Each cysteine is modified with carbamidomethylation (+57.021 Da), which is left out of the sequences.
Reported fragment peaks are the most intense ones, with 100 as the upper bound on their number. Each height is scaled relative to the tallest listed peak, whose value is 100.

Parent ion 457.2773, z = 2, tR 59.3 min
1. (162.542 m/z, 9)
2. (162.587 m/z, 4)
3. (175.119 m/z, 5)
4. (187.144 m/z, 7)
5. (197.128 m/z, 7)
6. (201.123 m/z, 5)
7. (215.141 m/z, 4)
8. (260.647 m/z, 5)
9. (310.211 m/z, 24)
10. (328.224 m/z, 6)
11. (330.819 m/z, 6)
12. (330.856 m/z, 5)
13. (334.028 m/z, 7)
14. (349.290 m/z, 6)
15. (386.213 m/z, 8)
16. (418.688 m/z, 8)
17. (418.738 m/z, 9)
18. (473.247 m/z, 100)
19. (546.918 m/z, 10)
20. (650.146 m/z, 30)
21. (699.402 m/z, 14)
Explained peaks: 175.119 (y1), 473.247 (y5), 215.141 (b2), 328.224 (b3), 197.128 (b2-18), 310.211 (b3-18), 187.144 (a2)
Peptide call: LTLIPGSGR (95%)
PTMs: none
Share of listed intensity explained: 55%
Backbone bonds with an ion: 4 of 8
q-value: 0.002
Residues the ladder does not order: L1-T2, P5-G8

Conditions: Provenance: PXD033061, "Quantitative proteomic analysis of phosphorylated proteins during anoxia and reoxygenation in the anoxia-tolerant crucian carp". Organism(s): Carassius carassius. Sample details: material: brain; extract: phosphopeptides (TiO2 enrichment). The protein sample was treated with trypsin for digestion. Instrument used: Q Exactive.